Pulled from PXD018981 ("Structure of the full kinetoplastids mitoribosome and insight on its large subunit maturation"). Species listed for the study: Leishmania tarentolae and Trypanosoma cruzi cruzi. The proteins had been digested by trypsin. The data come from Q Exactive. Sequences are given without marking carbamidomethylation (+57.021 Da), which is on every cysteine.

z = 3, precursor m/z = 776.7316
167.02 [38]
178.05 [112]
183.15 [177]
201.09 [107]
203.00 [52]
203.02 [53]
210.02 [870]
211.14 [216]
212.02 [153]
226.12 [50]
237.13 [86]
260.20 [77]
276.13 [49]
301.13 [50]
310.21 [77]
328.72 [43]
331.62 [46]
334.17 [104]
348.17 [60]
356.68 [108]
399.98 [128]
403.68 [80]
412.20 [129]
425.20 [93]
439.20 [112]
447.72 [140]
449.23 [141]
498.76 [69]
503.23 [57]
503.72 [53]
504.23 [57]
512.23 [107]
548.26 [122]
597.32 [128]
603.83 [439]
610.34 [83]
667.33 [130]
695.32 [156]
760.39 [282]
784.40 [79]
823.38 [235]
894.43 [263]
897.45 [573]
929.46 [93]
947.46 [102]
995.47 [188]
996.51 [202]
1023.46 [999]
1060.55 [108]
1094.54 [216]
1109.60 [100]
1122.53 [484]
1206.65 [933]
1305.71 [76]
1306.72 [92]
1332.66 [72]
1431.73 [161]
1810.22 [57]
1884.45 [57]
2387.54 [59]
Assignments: 260.20 [y2], 597.32 [y5], 760.39 [y6], 897.45 [y7], 449.23 [y7^2+], 996.51 [y8], 498.76 [y8^2+], 1109.60 [y9], 1206.65 [y10], 603.83 [y10^2+], 1305.71 [y11], 548.26 [b5], 695.32 [b6], 348.17 [b6^2+], 823.38 [b7], 412.20 [b7^2+], 894.43 [b8], 447.72 [b8^2+], 1023.46 [b9], 512.23 [b9^2+], 1122.53 [b10], 1332.66 [b12], 1431.73 [b13], 403.68 [b7-NH3^2+], 439.20 [b8-NH3^2+], 503.23 [b9-H2O^2+], 503.72 [b9-NH3^2+], 667.33 [a6], 995.47 [a9], 1094.54 [a10], 183.15 [internal PL-CO], 201.09 [internal AE], 211.14 [internal PL], 237.13 [internal VH], 276.13 [internal FQ], 301.13 [internal HY], 310.21 [internal VPL], 504.23 [b9-NH3^2+ iso1]
Leading candidate: GRYGNFQAEVPLVHYSSYLK, 99%
Elemental formula: C108H158N28O30
Theoretical neutral mass: 2327.1699 Da
Bond coverage: 12 of 19
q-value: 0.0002
Neutral mass: 2327.173 Da
Residues the ladder does not order: G1-N5, S16-Y18, L19-K20